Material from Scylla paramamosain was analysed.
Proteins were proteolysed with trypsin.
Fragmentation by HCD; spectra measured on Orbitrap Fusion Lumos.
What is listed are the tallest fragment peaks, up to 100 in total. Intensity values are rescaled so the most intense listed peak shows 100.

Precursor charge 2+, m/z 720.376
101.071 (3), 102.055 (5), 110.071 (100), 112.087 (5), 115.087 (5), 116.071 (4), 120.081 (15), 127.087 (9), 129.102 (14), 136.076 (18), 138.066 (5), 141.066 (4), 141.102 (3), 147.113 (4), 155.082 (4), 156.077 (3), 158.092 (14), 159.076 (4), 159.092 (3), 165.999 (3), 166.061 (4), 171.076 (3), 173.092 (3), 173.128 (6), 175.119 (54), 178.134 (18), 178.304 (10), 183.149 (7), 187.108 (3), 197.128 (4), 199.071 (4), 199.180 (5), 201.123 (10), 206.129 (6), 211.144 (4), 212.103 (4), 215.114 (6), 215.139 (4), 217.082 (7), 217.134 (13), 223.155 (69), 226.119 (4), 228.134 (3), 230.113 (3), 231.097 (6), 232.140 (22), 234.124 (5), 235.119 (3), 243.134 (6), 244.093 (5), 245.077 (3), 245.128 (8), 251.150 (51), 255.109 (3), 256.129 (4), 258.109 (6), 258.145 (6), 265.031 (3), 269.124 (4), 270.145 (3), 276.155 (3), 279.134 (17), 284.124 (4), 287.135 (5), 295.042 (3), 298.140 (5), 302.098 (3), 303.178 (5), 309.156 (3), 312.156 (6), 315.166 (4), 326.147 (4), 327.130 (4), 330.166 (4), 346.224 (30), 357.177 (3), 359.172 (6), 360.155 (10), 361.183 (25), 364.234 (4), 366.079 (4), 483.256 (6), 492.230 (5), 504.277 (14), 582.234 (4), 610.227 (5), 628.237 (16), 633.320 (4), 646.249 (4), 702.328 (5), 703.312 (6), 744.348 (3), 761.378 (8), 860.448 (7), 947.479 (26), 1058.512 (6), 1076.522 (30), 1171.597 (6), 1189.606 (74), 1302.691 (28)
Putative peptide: HLLESVQESLER
Posterior probability: 0.99
Other possibilities: none
Modified residues: none | Bonds covered: 9 of 11 | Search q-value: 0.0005 | Termini: one end was not made by the enzyme
Annotated peaks:
110.071,H immonium
1189.606,y10+
223.155,a2+
175.119,y1+
251.150,b2+
346.224,b3-H2O+
1076.522,y9+
1302.691,y11+
947.479,y8+
158.092,y1-NH3+
504.277,y4+
201.123,internal-SL
761.378,y6+
217.082,internal-ES
860.448,y7+
312.156,internal-LES-H2O
258.109,internal-QE
1058.512,y9-H2O+
243.134,internal-LE
173.128,internal-SL-CO
1171.597,y10-H2O+
102.055,E immonium
112.087,R-NH3 immonium
287.135,y2-NH3+
330.166,internal-LES
315.166,internal-SVQ
199.071,internal-ES-H2O
633.320,y5+
215.139,internal-LE-CO
364.234,b3+
228.134,internal-VQ
101.071,Q immonium
230.113,internal-QE-CO
187.108,internal-SV
744.348,y6-NH3+
357.177,internal-VQE